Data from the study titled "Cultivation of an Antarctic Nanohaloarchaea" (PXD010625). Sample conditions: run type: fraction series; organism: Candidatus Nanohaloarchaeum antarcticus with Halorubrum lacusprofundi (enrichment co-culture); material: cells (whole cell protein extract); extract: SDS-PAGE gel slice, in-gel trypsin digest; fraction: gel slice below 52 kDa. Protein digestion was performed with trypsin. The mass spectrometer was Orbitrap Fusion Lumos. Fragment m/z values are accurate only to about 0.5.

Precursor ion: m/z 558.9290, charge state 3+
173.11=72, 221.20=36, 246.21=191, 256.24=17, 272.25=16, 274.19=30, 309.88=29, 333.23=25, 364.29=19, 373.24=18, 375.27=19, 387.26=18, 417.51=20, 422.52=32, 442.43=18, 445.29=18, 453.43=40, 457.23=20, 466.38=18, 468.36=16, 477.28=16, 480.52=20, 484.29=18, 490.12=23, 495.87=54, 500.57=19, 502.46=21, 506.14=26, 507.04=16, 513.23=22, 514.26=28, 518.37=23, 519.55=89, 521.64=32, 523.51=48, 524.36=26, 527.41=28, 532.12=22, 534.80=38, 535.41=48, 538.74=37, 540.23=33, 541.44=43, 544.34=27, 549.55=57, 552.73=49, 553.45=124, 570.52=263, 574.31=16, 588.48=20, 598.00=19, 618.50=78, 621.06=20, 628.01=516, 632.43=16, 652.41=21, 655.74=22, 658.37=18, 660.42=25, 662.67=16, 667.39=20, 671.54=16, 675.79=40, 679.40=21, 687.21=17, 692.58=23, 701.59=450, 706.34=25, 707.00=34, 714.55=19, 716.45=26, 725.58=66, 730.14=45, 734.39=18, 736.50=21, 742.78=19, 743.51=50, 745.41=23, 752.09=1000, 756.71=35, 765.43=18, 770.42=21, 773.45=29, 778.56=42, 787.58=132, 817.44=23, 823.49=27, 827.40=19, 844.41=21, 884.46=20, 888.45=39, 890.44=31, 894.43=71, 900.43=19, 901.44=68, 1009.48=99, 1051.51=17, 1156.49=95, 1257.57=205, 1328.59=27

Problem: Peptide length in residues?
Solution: Peptide length = 15 residues.

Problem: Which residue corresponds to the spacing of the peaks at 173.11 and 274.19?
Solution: It works out to 101.08, which fits threonine (T) (residue mass 101.05).

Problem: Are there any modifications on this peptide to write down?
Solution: The answer is no.

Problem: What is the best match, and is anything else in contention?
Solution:
1. TATFDAYATDRTDAR: 99%

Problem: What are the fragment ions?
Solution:
173.11,b2
246.21,y2
274.19,b3
453.43,y8 2+
519.55,y14-H2O 3+
534.80,y9 2+
570.52,y10 2+
618.50,y5
628.01,y11 2+
701.59,y12 2+
752.09,y13 2+
770.42,b7
787.58,y14 2+

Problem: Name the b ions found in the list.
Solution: b2, b3 and b7.

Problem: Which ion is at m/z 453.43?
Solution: Peak m/z 453.43 -> y8 2+: the last 8 residues (ATDRTDAR), charge 2+.

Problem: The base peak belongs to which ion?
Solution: You are looking at y13 2+ at m/z 752.09, which corresponds to the last 13 residues (TFDAYATDRTDAR), charge 2+.

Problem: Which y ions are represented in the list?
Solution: y2, y5, y8, y9, y10, y11, y12, y13 and y14.